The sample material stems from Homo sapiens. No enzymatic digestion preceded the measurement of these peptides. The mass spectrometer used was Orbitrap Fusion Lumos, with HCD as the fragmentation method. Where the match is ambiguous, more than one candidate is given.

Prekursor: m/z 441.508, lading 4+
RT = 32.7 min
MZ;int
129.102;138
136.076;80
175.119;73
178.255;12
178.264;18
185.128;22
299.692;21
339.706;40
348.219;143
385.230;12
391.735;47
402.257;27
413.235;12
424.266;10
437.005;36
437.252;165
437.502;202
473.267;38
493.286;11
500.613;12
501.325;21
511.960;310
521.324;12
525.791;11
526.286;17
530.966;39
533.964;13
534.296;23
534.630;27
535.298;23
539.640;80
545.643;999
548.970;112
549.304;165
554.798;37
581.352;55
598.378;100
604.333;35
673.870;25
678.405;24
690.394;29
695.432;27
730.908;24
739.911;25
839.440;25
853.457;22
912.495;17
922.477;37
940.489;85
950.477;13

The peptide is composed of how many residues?
15 residues in total.

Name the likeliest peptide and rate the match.
KTGIRVYYSPPVARR (confident)

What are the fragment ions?
| m/z | ion |
|---|---|
| 175.12 | y1 +R |
| 402.26 | y3 +AR |
| 501.33 | y4 +V |
| 598.38 | y5 +P |
| 299.69 | y5^2 |
| 695.43 | y6 +P |
| 348.22 | y6^2 |
| 391.74 | y7^2 +S |
| 473.27 | y8^2 +Y |
| 554.80 | y9^2 +Y |
| 604.33 | y10^2 +V |
| 511.96 | y13^3 +GIR |
| 545.64 | y14^3 +T |
| 385.23 | y3-NH3 |
| 581.35 | y5-NH3 |
| 678.41 | y6-NH3 |
| 339.71 | y6-NH3^2 |
| 673.87 | y11-NH3^2 |
| 525.79 | b9-H2O^2 |
| 526.29 | b9-NH3^2 |
| 437.01 | parent-H2O^4 |
| 437.25 | parent-NH3^4 |
| 424.27 | int(PVAR) |
| 136.08 | Imm-Y |
| 437.50 | parent-NH3^4 13C |

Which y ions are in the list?
y1, y3, y4, y5, y6, y7, y8, y9, y10, y13 and y14.